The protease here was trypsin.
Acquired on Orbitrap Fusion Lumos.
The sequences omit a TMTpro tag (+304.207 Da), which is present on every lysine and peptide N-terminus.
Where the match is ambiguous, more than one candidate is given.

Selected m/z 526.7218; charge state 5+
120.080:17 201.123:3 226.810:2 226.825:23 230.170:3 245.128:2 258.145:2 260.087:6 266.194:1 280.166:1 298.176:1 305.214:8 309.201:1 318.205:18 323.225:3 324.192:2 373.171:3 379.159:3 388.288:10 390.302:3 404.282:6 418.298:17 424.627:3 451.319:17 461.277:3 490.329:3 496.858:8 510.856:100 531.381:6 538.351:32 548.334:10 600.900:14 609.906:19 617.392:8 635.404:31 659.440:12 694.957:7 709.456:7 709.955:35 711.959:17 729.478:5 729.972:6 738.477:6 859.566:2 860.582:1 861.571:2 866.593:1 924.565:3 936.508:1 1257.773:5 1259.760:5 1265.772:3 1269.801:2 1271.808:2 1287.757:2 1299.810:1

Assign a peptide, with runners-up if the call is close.
LIGKPTVASLSGDFPSK (0.99)

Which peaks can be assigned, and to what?
451.319 -> y1, 538.351 -> y2, 635.404 -> y3, 318.205 -> y3(2+), 418.298 -> b1, 531.381 -> b2, 510.856 -> b4(2+), 609.906 -> b6(2+), 659.440 -> b7(2+), 694.957 -> b8(2+), 738.477 -> b9(2+), 924.565 -> b13(2+), 617.392 -> y3-H2O, 309.201 -> y3-H2O(2+), 936.508 -> y6-H2O, 600.900 -> b6-H2O(2+), 390.302 -> a1, 201.123 -> int(TV), 245.128 -> int(FP), 258.145 -> int(VAS), 260.087 -> int(SGD), 280.166 -> int(PTV-H2O), 298.176 -> int(PTV), 373.171 -> int(LSGD), 490.329 -> int(GK), 120.080 -> imm(F), 305.214 -> tag ion

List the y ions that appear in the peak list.
y1, y2 and y3.

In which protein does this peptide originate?
TIGR03545 family protein (Bd2946, Q6MJ40), residues 410 to 426.

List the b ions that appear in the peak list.
b1, b2, b4, b6, b7, b8, b9 and b13.

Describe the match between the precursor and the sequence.
By calculation the m/z is 526.7207, which means an error of +2.0 ppm.